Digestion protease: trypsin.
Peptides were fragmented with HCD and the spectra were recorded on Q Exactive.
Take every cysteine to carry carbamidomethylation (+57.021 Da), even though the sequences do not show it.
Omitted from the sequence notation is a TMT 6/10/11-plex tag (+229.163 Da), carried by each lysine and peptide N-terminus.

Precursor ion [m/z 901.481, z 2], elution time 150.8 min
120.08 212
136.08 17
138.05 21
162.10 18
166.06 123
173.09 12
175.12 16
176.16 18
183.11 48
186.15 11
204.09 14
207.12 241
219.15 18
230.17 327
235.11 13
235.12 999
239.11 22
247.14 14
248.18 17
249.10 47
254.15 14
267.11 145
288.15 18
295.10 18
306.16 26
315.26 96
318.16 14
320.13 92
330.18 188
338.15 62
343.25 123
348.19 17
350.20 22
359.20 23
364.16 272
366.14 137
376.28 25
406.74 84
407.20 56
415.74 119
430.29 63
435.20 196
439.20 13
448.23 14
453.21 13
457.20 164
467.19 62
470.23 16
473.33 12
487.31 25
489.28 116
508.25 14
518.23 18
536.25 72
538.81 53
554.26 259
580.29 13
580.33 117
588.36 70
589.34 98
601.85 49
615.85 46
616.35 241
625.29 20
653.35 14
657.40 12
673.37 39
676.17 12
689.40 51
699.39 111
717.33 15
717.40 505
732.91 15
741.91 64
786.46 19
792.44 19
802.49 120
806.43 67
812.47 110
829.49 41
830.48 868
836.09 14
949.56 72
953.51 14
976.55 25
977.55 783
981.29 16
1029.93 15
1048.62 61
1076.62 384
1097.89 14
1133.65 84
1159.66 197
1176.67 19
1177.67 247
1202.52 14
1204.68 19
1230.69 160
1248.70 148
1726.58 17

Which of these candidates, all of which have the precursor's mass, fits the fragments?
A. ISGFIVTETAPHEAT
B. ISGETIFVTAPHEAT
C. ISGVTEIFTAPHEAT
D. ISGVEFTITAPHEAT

Choose B, ISGETIFVTAPHEAT. How many b and y ions does each candidate match? 11 for A, 15 for B, 11 for C and 11 for D.

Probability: 99%
Peak annotations:
m/z 120.08: Imm-F
m/z 173.09: y2-H2O
m/z 207.12: internal-PH-CO
m/z 219.15: internal-FV-CO
m/z 230.17: tag ion
m/z 235.12: internal-PH
m/z 239.11: internal-HE-CO
m/z 247.14: internal-FV
m/z 249.10: internal-HE-H2O
m/z 267.11: internal-HE
m/z 306.16: internal-APH
m/z 315.26: a1
m/z 320.13: internal-HEA-H2O
m/z 330.18: internal-FVT-H2O
m/z 338.15: internal-HEA
m/z 343.25: b1
m/z 348.19: internal-FVT
m/z 364.16: internal-PHE
m/z 407.20: internal-TAPH
m/z 430.29: b2
m/z 435.20: internal-APHE
m/z 439.20: y4-H2O
m/z 457.20: y4
m/z 487.31: b3
m/z 536.25: y5-H2O
m/z 554.26: y5
m/z 588.36: a4
m/z 616.35: b4
m/z 625.29: y6
m/z 689.40: a5
m/z 699.39: b5-H2O
m/z 717.40: b5
m/z 732.91: b12-H2O^2
m/z 741.91: b12^2
m/z 802.49: a6
m/z 806.43: b13^2
m/z 812.47: b6-H2O
m/z 830.48: b6
m/z 949.56: a7
m/z 977.55: b7
m/z 1048.62: a8
m/z 1076.62: b8
m/z 1159.66: b9-H2O
m/z 1177.67: b9
m/z 1230.69: b10-H2O
m/z 1248.70: b10